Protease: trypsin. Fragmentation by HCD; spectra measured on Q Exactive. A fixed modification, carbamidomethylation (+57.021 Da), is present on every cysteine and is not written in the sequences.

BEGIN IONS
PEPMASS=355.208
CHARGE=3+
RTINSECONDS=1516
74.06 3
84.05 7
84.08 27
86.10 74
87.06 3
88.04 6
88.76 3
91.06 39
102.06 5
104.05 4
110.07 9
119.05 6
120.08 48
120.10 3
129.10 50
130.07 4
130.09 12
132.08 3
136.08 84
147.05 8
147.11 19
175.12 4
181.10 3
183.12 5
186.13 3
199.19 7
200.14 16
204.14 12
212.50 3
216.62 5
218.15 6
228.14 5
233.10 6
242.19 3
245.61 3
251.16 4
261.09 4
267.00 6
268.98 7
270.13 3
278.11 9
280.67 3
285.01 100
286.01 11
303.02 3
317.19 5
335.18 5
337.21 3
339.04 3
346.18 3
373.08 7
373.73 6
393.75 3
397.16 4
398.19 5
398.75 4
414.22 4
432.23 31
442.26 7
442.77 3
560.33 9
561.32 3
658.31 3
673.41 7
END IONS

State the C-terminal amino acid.
It is lysine (K).

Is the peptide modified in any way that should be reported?
No modification to report.

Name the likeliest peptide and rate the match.
1. YNLLKPMGK - 99%

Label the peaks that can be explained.
imm Y: 136.08
imm L/I: 86.10
y1-H2O+: 129.10
y4+: 432.23
imm K-NH3: 84.08
y1+: 147.11
y1-NH3+: 130.09
y2+: 204.14
b2+: 278.11
y5+: 560.33
y6+: 673.41
y8-NH3++: 442.26
y4++: 216.62
y3+: 335.18
y4-H2O+: 414.22
b2-NH3+: 261.09
imm M: 104.05
y2-H2O+: 186.13
y7++: 393.75
y5++: 280.67
imm N: 87.06
y1++: 74.06
y6++: 337.21

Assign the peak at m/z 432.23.
At m/z 432.23 the ion is y4+, which denotes the last 4 residues (PMGK), charge 1+.

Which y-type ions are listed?
y1, y2, y3, y4, y5, y6 and y7.